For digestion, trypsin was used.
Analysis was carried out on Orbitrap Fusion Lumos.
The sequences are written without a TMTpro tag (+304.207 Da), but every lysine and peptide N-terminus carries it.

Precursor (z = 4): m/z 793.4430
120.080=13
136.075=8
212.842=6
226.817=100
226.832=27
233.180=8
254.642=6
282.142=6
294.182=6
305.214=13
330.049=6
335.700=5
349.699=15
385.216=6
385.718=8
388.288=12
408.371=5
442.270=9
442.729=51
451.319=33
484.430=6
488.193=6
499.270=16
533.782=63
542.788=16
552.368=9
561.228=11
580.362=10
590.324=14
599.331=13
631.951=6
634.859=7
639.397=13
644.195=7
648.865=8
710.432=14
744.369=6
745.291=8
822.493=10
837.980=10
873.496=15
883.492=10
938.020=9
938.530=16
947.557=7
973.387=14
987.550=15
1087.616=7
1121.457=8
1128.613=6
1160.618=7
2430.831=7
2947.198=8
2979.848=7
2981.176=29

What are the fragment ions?
136.075	Imm-Y
305.214	cleaved tag
349.699	b3++
385.216	b4++
442.270	b1
442.729	b5++
451.319	y1
499.270	b6++
533.782	b7-H2O++
542.788	b7++
580.362	y2
590.324	b8-H2O++
599.331	b8++
648.865	b9++
822.493	y4
837.980	y9++
873.496	y10++
938.020	y11++
938.530	y11++ 13C
987.550	y12++
1087.616	y14++

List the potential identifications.
HQQADLSLVEAADKYAELEK, probability 99%

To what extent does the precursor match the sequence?
The expected m/z is 793.4433, making the error -0.4 ppm.